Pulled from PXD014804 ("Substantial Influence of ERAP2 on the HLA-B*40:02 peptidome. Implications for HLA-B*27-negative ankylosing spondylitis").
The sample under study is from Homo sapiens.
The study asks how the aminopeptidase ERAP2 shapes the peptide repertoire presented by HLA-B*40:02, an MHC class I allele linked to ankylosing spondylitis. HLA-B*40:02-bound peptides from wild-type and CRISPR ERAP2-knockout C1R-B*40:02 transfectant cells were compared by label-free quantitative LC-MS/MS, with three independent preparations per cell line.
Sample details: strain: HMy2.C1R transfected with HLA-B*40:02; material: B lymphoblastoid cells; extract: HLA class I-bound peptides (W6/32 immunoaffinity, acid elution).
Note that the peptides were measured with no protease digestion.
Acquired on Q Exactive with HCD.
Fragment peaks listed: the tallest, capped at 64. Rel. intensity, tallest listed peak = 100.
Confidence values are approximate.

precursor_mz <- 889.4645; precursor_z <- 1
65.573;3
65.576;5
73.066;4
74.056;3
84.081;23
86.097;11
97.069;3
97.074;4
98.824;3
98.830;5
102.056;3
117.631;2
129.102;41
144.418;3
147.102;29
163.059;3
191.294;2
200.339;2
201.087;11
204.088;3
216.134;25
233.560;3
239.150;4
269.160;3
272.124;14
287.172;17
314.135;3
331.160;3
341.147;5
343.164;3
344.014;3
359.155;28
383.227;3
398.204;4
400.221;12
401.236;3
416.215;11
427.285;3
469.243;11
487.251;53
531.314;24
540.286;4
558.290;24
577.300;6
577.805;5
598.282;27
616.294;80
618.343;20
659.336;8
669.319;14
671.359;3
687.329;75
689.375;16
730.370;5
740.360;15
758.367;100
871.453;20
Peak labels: 531.314 -> y5; 618.343 -> y6 +S; 689.375 -> y7 +A; 201.087 -> b2 +AE; 272.124 -> b3 +A; 359.155 -> b4 +S; 487.251 -> b5 +K; 616.294 -> b6 +E; 687.329 -> b7 +A; 758.367 -> b8 +A; 341.147 -> b4-H2O; 469.243 -> b5-H2O; 598.282 -> b6-H2O; 669.319 -> b7-H2O; 740.360 -> b8-H2O; 331.160 -> a4; 659.336 -> a7; 730.370 -> a8; 871.453 -> precursor-H2O; 216.134 -> int SK; 269.160 -> int ASK-H2O; 287.172 -> int ASK; 400.221 -> int KEAA; 416.215 -> int EASK; 84.081 -> imm(K-NH3); 86.097 -> imm(L/I); 102.056 -> imm(E)
Sequence: AEASKEAAL
Confidence: 99%
Molecular formula: C37H64N10O15; Calculated monoisotopic mass: 888.4553 Da; Explained intensity: 78%; Cleavages seen: 7 of 8; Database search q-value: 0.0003; Measured neutral mass: 888.457 Da